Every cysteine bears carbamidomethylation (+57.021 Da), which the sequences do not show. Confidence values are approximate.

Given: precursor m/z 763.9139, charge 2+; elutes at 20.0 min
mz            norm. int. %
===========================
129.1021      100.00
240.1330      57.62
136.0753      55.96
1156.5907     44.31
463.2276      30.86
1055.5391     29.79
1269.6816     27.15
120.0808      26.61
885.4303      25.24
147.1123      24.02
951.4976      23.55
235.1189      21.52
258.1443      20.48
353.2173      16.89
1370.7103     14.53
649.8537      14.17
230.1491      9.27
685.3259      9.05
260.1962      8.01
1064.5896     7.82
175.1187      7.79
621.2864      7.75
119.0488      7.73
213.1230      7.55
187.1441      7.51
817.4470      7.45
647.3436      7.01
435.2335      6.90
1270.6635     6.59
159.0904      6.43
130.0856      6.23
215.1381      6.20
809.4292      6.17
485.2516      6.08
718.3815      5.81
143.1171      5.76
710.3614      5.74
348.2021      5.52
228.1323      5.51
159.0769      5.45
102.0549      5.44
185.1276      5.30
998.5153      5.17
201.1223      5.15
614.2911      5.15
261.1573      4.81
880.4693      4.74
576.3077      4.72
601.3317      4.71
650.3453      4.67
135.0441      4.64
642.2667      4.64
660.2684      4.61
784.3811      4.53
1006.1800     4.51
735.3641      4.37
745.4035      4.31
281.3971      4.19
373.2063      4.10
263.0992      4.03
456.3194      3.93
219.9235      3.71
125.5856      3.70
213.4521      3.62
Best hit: S(fo)LPHIAAVASEYIK (uncertain); or (fo)-SLPHIAAVASEYIK (uncertain)
The site of the modification is ambiguous.
From protein: Annexin A7 (nxnA, P24639) | Taxon: Dictyostelium discoideum | Observed mass: 1525.813 Da
Peak annotations, taking the likeliest candidate: imm E = 102.0549; y1-H2O = 129.1021; y1-NH3 = 130.0856; imm Y = 136.0753; y1 = 147.1123; a2 = 201.1223; internal VAS-H2O = 240.1330; internal VAS = 258.1443; y2 = 260.1962; internal LPH = 348.2021; a4 = 435.2335; b4 = 463.2276; b5 = 576.3077; y11++ = 601.3317; b6 = 647.3436; y12++ = 649.8537; y6 = 710.3614; b7 = 718.3815; y7 = 809.4292; b8 = 817.4470; y8 = 880.4693; y9 = 951.4976; y10 = 1064.5896

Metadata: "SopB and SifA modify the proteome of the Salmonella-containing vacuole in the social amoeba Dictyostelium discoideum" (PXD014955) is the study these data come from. Organisms in this study: Dictyostelium discoideum and Salmonella enterica subsp. enterica serovar Typhimurium str. 14028S. Experimental condition: fraction: gel slice 7. Protease: trypsin. MS instrument: Q Exactive | fragmentation: HCD.